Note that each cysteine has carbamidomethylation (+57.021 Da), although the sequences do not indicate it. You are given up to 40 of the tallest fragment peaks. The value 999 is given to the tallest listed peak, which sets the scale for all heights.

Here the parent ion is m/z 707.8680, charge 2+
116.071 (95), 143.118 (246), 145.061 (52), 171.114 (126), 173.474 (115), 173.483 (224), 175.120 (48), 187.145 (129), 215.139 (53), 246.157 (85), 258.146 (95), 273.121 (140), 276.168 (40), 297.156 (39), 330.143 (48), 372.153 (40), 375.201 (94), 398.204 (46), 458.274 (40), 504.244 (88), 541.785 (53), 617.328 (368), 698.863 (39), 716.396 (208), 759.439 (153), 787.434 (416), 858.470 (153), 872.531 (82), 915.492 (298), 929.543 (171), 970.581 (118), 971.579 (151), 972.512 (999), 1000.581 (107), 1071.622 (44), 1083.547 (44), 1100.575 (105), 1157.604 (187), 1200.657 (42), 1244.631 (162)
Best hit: GLSGQGGAAVLEEAR (99%)
Theoretical neutral mass: 1413.7212 Da; Precursor mass error: +0.2 ppm; Share of listed intensity explained: 71%; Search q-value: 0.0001; Protein match: Ribosomal protein S1, putative (DVU_1469, Q72C15); Neutral mass: 1413.721 Da
Ion assignments: y(10) = 972.51; y(7) = 787.43; y(5) = 617.33; y(9) = 915.49; a(2) = 143.12; y(6) = 716.40; y(12) = 1157.60; y(13) = 1244.63; y(8) = 858.47; int SGQ = 273.12; b(2) = 171.11; y(11) = 1100.58; b(3) = 258.15; y(3) = 375.20; y(4) = 504.24; y(2) = 246.16; y(11)-H2O++ = 541.79; int SG = 145.06; y(1) = 175.12; int SGQG = 330.14; y(11)-NH3 = 1083.55; b(4)-H2O = 297.16; p-H2O++ = 698.86

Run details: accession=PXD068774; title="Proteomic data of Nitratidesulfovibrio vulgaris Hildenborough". Species of origin: Nitratidesulfovibrio vulgaris str. Hildenborough. Recorded for this sample: strain: Hildenborough DSM 644; material: whole cell pellet; treatment: no sulfamethoxazole; dose: 0 µM; medium: hydrogen, acetate, sulfate; time: day 31, late stationary phase; extract: tryptic digest of crude extract. Protease used: trypsin. Instrument and fragmentation method: Orbitrap Fusion, HCD.